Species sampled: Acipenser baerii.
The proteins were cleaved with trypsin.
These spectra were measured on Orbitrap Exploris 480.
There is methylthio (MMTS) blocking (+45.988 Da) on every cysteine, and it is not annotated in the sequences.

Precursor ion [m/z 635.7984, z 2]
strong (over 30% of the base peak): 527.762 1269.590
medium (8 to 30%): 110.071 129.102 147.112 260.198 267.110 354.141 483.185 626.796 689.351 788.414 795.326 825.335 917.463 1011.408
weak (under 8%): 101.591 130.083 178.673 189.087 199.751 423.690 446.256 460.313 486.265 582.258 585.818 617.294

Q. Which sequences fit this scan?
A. SEHEVQDADLK
Probability correct: 99%

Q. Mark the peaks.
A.
110.071  immonium H
129.102  y1-H2O
147.112  y1
189.087  a2
260.198  y2
267.110  int(EH)
354.141  b3
446.256  y4
483.185  b4
527.762  y9++
582.258  b5
626.796  precursor-H2O++
689.351  y6
788.414  y7
825.335  b7
917.463  y8
1011.408  b9

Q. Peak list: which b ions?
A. b3, b4, b5, b7 and b9.

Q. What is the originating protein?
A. Proliferation-associated protein 2G4 (EOD39_21179, A0A444UTG6, Acipenser ruthenus), residues 96 to 106; number of other genes with the same peptide: 1.

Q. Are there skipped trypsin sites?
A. None present.